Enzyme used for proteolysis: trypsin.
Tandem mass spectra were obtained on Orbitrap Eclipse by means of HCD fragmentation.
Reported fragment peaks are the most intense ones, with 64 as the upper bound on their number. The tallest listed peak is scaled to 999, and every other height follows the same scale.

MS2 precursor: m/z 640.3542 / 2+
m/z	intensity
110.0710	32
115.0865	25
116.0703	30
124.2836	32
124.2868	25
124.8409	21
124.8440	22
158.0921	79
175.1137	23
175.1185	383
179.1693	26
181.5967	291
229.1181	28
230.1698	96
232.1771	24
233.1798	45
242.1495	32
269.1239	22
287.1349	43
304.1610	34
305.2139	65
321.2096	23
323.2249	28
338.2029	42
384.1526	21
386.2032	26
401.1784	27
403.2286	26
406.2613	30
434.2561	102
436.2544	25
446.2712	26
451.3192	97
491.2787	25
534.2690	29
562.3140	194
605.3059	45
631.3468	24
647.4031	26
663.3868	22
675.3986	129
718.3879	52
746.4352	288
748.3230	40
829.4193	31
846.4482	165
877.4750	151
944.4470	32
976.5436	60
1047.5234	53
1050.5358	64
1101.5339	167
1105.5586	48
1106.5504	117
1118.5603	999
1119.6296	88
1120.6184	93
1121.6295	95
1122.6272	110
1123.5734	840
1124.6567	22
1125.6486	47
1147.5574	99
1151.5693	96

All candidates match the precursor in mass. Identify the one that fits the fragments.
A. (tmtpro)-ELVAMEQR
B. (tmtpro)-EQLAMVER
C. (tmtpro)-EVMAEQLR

B

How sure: very strong
Peak labels: y1+ 175.1185, y2+ 304.1610, y3+ 403.2286, y4+ 534.2690, y5+ 605.3059, y6+ 718.3879, y7+ 846.4482, b1+ 434.2561, b2+ 562.3140, b3+ 675.3986, b4+ 746.4352, b5+ 877.4750, b6+ 976.5436, y1-NH3+ 158.0921, y2-NH3+ 287.1349, y3-NH3+ 386.2032, y7-NH3+ 829.4193, a1+ 406.2613, a3+ 647.4031, p-H2O++ 631.3468, whole tag 305.2139